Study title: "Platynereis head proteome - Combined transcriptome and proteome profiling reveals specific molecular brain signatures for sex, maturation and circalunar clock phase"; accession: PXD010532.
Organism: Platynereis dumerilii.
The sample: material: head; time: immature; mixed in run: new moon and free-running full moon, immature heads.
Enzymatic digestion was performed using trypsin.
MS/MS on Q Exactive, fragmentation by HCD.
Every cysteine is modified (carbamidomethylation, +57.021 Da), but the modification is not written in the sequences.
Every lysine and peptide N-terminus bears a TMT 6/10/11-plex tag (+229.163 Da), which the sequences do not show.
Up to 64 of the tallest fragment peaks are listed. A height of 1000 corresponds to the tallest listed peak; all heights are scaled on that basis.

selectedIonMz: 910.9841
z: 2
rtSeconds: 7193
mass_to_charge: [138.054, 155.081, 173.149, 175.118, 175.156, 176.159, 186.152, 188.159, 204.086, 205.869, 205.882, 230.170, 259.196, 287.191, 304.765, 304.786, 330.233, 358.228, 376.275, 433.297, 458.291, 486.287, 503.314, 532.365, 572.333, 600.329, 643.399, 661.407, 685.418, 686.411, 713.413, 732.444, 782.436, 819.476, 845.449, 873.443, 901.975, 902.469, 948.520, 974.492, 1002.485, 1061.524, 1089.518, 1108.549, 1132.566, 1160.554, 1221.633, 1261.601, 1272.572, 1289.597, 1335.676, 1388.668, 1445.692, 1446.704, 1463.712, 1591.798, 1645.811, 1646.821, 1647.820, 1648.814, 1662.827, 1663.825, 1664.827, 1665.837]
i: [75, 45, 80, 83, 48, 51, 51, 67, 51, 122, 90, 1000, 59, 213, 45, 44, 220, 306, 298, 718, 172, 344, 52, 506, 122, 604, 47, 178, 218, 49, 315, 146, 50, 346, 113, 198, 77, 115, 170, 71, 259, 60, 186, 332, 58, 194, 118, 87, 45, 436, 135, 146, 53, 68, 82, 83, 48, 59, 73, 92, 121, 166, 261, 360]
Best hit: SEPIGDM(ox)NAEVGK, 75%; or SEPGIDM(ox)NAEVGK, 10%
These differ by one swap of neighbours.
Peak labels (best match): {"y1+": 376.28, "y2+": 433.30, "y3+": 532.37, "y4+": 661.41, "y5+": 732.44, "y8+": 1108.55, "b5+": 713.41, "b8+": 1089.52, "b9+": 1160.55, "b10+": 1289.60, "b11+": 1388.67, "b12+": 1445.69, "y4-H2O+": 643.40, "b10-NH3+": 1272.57, "a10+": 1261.60, "parent-H2O++": 901.98, "parent-NH3++": 902.47, "intact tag": 230.17, "b12+ iso1": 1446.70}